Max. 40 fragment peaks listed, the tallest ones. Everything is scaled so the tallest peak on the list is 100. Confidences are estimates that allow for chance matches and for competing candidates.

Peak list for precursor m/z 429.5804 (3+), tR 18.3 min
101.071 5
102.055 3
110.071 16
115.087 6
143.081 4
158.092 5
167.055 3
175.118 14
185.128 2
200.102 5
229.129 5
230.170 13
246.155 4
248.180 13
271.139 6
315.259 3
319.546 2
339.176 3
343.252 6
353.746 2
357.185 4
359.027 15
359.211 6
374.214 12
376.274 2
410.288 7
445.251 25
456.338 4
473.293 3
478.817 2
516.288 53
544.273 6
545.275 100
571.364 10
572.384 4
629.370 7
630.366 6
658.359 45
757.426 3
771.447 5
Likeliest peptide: [+229.1629]-EADLLAAQAR
Match confidence: 0.99
Also possible: none
PTMs: a TMT 6/10/11-plex tag on the N-terminus
Monoisotopic mass: 1285.7193 Da
Intensity explained: 76%
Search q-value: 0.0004
Protein: Lamin-A (LMNA, P13648)
Residues: 123-132
Neutral mass: 1285.719 Da
Assigned peaks:
m/z 101.071: imm Q
m/z 102.055: imm E
m/z 115.087: int. AA-CO
m/z 143.081: int. AA
m/z 158.092: y1-NH3
m/z 175.118: y1
m/z 185.128: int. LA
m/z 200.102: int. AQ
m/z 229.129: y2-NH3
m/z 230.170: tag ion
m/z 246.155: y2
m/z 271.139: int. AAQ
m/z 357.185: y3-NH3
m/z 359.211: b1
m/z 374.214: y3
m/z 445.251: y4
m/z 516.288: y5
m/z 545.275: b3
m/z 629.370: y6
m/z 630.366: a4
m/z 658.359: b4
m/z 771.447: b5

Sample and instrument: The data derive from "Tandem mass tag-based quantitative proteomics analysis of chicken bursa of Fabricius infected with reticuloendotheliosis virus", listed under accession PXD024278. Sample from Gallus gallus. Sample conditions: strain: specific-pathogen-free chicken; material: bursa of Fabricius; fraction: 5. Cleaved with trypsin. Spectra from Q Exactive Plus, fragmentation method HCD.